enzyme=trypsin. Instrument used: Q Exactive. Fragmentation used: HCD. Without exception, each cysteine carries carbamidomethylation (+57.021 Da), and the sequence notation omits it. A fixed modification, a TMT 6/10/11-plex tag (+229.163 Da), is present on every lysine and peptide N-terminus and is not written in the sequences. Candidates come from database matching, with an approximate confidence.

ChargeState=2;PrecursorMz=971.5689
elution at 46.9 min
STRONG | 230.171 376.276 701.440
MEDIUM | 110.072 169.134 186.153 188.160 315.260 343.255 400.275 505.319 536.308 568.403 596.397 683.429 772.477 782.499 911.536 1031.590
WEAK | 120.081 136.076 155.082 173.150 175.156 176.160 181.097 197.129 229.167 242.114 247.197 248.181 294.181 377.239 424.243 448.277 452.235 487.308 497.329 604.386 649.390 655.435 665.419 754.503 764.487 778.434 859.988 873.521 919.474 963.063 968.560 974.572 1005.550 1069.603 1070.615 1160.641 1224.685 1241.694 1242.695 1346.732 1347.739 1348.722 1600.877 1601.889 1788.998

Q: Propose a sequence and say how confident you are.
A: LGPVSVEGTTAPVEK 0.99

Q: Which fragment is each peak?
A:
155.082: int(GP)
169.134: int(PV-CO)
197.129: int(PV)
230.171: cleaved tag
315.260: a1
343.255: b1
376.276: y1
400.275: b2
487.308: y2-H2O
497.329: b3
505.319: y2
568.403: a4
596.397: b4
604.386: y3
655.435: a5
665.419: b5-H2O
683.429: b5
701.440: y4
754.503: a6
764.487: b6-H2O
772.477: y5
782.499: b6
873.521: y6
911.536: b7
968.560: b8
974.572: y7
1031.590: y8
1069.603: b9
1070.615: b9 isotope
1160.641: y9
1241.694: b11
1346.732: y11
1347.739: y11 isotope

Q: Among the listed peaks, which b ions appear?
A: b1, b2, b3, b4, b5, b6, b7, b8, b9 and b11.

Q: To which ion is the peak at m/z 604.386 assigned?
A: The m/z 604.386 peak is y3, meaning the last 3 residues (VEK), charge 1+.

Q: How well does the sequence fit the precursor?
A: Theory gives m/z 971.5667; the error is then +2.3 ppm.